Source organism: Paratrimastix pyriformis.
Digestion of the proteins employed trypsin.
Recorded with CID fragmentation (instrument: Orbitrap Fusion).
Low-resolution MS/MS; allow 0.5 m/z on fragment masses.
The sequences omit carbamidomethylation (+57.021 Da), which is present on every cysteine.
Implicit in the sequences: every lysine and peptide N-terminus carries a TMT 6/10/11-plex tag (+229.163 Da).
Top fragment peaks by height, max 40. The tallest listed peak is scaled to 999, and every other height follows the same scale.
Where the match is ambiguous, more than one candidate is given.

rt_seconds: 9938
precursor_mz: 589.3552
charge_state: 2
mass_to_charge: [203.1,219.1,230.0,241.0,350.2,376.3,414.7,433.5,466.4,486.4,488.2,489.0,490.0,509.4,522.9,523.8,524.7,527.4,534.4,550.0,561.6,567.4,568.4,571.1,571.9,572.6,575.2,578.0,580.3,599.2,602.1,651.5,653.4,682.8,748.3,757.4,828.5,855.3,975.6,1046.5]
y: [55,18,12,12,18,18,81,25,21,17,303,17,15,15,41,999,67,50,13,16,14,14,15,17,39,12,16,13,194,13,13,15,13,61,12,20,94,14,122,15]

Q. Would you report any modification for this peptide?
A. Nope.

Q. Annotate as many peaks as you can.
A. y2 = 203.1; b3 = 527.4; b6 = 828.5; b7 = 975.6; precursor-18^2+ = 580.3

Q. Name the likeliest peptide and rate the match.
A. ALLTEAFAL
Confidence in the match: 99%

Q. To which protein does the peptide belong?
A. cysteine desulfurase (PAPYR_904, A0ABQ8UT33), residues 517 to 525.

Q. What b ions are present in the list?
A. b3, b6 and b7.